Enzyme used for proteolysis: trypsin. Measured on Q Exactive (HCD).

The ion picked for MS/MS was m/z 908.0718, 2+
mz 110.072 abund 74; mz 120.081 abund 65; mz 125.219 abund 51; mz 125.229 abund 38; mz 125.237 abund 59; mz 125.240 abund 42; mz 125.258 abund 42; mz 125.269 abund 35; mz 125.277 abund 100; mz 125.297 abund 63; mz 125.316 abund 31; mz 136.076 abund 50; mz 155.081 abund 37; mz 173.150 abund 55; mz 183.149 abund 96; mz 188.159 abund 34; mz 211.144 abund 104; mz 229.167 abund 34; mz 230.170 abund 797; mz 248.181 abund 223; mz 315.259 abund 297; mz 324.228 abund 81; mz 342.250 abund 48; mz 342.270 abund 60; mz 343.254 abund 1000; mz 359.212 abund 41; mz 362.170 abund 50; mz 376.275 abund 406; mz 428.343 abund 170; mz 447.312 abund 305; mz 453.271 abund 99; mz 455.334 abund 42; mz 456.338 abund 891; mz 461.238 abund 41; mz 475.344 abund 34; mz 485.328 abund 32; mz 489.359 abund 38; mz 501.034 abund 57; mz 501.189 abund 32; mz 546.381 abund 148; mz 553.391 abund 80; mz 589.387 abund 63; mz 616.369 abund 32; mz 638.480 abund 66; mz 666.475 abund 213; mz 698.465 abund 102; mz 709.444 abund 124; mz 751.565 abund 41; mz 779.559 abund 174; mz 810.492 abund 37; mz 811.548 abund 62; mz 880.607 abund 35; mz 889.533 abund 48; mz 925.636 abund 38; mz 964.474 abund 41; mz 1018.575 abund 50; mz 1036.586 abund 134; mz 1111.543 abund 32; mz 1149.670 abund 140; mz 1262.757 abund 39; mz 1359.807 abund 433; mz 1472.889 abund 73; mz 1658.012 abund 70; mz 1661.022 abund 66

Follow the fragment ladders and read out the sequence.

The neutral mass of the precursor (m/z 908.0718, 2+) is 1814.129 Da.

y-ion ladder, read starting at the C-terminus, from H2O plus a proton (19.018):
y1 376.275: +357.257 = K(+229.16)
y2 447.312: +71.037 = A
y3 546.381: +99.069 = V
y4 709.444: +163.063 = Y
y5 810.492: +101.048 = T
y7 1036.586: +226.094 = a mass that would fit E + P
y8 1149.670: +113.084 = L/I
y9 1262.757: +113.087 = L/I
y10 1359.807: +97.050 = P
y11 1472.889: +113.082 = L/I
Intact peptide (MH+) less the final y ion: 342.25 = L/I with the terminal +229.16

b ions: N-terminus first, starting mass one proton (1.007):
b1 343.254: +342.247 = L/I with the terminal +229.16
b2 456.338: +113.084 = L/I
b3 553.391: +97.053 = P
b4 666.475: +113.084 = L/I
b5 779.559: +113.084 = L/I

So far the sequence reads [TMT6plex]-LLPLL[226.094]TYVAK[TMT6plex], with masses in place of the unread parts. Read L as L or I.

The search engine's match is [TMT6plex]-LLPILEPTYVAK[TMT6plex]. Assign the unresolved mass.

The gap of 226.094 is EP, calculated 226.095.
Peptide mass: 1814.132 Da (calculated).

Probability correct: 0.99
What each peak is: 136.076 = imm. Y; 183.149 = LP-CO internal; 211.144 = LP internal; 230.170 = whole tag; 315.259 = a1+; 324.228 = LPI internal; 343.254 = b1+; 362.170 = PTY internal; 376.275 = y1+; 428.343 = a2+; 447.312 = y2+; 453.271 = PILE internal; 456.338 = b2+; 461.238 = PTYV internal; 546.381 = y3+; 553.391 = b3+; 638.480 = a4+; 666.475 = b4+; 709.444 = y4+; 751.565 = a5+; 779.559 = b5+; 810.492 = y5+; 889.533 = y6-H2O+; 1018.575 = y7-H2O+; 1036.586 = y7+; 1149.670 = y8+; 1262.757 = y9+; 1359.807 = y10+; 1472.889 = y11+